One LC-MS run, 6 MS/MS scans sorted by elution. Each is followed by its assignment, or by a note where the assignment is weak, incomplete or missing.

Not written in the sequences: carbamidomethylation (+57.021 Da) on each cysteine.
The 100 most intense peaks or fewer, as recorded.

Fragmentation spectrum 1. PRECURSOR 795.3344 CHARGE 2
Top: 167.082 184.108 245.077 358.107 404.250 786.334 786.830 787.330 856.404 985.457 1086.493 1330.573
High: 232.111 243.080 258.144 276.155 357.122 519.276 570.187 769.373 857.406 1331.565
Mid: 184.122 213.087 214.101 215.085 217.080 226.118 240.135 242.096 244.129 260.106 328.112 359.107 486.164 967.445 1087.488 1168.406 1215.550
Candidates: none found
Measured neutral mass: 1588.654 Da

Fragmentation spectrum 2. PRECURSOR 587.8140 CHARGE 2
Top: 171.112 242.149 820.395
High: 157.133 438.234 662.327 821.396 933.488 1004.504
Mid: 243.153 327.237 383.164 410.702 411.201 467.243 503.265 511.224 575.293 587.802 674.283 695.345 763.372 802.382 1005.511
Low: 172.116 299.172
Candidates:
1) AVAIGTSHGAYK | 0.99
PTMs: none | Measured neutral mass: 1173.613 Da
Assignments: y4 (438.234), y5 (575.293), y6 (662.327), y7 (763.372), y8 (820.395), y8++ (410.702), y9++ (467.243), b2 (171.112), b3 (242.149), y8-H2O (802.382), int. GTSH (383.164), b2 isotope (172.116), b3 isotope (243.153), y8++ isotope (411.201), y8 isotope (821.396)

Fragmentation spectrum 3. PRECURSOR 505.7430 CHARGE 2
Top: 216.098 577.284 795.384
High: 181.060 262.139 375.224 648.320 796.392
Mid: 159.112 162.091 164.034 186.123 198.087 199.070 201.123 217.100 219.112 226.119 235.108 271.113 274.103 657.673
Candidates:
1) SQFASDLDK | 0.99
PTMs: none | Measured neutral mass: 1009.471 Da
Assignments: y2 (262.139), y3 (375.224), y5 (577.284), y6 (648.320), y7 (795.384), b2 (216.098), b2-H2O (198.087), b2-NH3 (199.070), int. FA (219.112), int. ASD (274.103), b2 isotope (217.100), y7 isotope (796.392)

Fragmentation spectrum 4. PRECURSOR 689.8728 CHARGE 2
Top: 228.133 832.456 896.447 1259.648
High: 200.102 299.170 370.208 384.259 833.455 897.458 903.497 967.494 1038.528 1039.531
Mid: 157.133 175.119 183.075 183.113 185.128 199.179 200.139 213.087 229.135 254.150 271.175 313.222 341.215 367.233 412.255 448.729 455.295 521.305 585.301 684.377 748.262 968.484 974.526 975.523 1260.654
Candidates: none found
Measured neutral mass: 1377.731 Da

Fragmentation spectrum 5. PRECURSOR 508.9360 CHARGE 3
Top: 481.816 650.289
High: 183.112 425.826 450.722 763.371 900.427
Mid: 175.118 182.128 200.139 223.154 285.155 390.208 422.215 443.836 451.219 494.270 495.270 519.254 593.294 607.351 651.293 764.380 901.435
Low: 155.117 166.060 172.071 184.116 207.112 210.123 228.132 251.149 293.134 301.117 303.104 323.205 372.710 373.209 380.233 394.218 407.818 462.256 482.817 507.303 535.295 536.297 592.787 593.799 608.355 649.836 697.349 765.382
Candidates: unidentified
Measured neutral mass: 1523.786 Da

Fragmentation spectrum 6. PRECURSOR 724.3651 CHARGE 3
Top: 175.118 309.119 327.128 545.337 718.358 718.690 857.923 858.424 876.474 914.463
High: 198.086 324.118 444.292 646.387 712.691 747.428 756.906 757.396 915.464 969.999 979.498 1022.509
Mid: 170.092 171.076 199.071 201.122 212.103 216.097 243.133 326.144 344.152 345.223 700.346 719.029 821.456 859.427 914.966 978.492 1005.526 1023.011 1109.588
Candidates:
1) QSQLSDLIGTTEETTTGIVR, carrying a sodium ion in place of a proton (+21.982 Da) at an undetermined site | 0.90
Measured neutral mass: 2170.073 Da
Assignments: y1 (175.118), y4 (444.292), y5 (545.337), y6 (646.387), y7 (747.428), y8 (876.474), y13++ (700.346), y16++ (857.923), y17++ (914.463), y18++ (978.492), b2 (216.097), b3 (344.152), b2-H2O (198.086), b2-NH3 (199.071), b3-H2O (326.144), b3-NH3 (327.128), p-H2O+++ (718.358), int. LS (201.122), p-H2O+++ isotope (718.690), p-H2O+++ 2nd isotope (719.029), y16++ isotope (858.424), y17++ isotope (914.966), y17++ 2nd isotope (915.464)

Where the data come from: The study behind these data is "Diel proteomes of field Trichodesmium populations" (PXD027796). Field populations of the nitrogen-fixing cyanobacterium Trichodesmium were sampled over a diel cycle in the subtropical Atlantic to follow day-night oscillations of the proteome. Colonies were collected in biological triplicate at several time points, and the study asks how photosynthesis and nitrogen fixation can occur together during the day. Sample conditions: organism: Trichodesmium; material: colonies of mixed morphology; setting: open ocean surface, subtropical Atlantic; extract: SDS protein extract, tryptic digest. Protease for the digest: trypsin. Mass spectrometer: Q Exactive HF.